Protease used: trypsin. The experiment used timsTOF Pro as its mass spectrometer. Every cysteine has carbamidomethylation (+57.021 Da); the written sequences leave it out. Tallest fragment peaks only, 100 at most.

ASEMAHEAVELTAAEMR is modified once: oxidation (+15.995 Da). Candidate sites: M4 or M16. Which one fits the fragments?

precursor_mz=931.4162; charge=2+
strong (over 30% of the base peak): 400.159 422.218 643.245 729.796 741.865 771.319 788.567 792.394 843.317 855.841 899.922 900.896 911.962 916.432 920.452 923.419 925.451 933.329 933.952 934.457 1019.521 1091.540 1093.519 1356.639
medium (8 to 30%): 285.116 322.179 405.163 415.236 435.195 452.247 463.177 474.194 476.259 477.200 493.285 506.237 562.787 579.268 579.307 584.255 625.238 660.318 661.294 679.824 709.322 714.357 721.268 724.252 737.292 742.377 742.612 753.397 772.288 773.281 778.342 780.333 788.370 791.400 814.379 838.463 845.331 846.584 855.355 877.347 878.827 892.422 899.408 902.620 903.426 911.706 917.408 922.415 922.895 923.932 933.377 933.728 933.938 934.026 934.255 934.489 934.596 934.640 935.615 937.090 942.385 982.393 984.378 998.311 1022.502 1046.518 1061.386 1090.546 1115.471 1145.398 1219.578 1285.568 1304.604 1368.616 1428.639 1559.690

Localized to M4: ASEM(ox)AHEAVELTAAEMR. The ions b6+ at 643.245, y8+ at 920.452 and y9+ at 1019.521 fit M4 and not M16.

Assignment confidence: secure
Peak labels:
920.452	y8+
643.245	b6+
1019.521	y9+
1356.639	y12+
843.317	b8+
1219.578	y11+
1090.546	y10+
922.895	precursor-NH3++
1285.568	b12+
660.318	y6-H2O+
903.426	y8-NH3+
506.237	y4+
625.238	b6-H2O+
942.385	b9+
714.357	y13++
435.195	y3+
772.288	b7+
661.294	y6-NH3+
922.415	precursor-H2O++
791.400	y7+